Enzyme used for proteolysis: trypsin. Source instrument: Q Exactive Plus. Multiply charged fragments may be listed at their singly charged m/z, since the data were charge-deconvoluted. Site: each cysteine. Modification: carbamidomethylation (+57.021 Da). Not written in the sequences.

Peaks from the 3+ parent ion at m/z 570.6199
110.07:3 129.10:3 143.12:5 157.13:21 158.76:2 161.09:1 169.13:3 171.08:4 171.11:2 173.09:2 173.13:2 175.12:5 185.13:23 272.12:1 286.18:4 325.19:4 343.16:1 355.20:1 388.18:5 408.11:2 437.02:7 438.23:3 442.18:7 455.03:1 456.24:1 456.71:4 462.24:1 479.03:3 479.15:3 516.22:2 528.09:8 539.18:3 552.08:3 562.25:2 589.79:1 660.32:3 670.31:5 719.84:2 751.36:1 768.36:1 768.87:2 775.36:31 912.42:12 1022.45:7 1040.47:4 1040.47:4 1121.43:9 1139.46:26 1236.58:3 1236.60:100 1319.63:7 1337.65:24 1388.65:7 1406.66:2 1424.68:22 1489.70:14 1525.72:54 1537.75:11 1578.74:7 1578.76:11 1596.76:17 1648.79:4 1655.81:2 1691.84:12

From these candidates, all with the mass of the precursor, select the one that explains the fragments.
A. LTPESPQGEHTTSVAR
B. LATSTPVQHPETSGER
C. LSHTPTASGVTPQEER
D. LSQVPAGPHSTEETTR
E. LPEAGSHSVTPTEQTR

B. Series b and y, matched ions: 3 for A, 13 for B, 3 for C, 3 for D and 3 for E.

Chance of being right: 99%
Peak labels: H immonium = 110.07 | a2 = 157.13 | internal AT = 173.09 | y1 = 175.12 | b2 = 185.13 | b3 = 286.18 | internal PVQ = 325.19 | b4-18 = 355.20 | y7(2+) = 388.18 | b5-18 = 456.24 | y8(2+) = 456.71 | internal PVQH = 462.24 | y12-18(2+) = 660.32 | y7 = 775.36 | y8 = 912.42 | y9 = 1040.47 | y11 = 1236.60 | y12-18 = 1319.63 | y12 = 1337.65 | y13-18 = 1406.66 | y13 = 1424.68 | y14 = 1525.72 | y15-18 = 1578.76 | y15 = 1596.76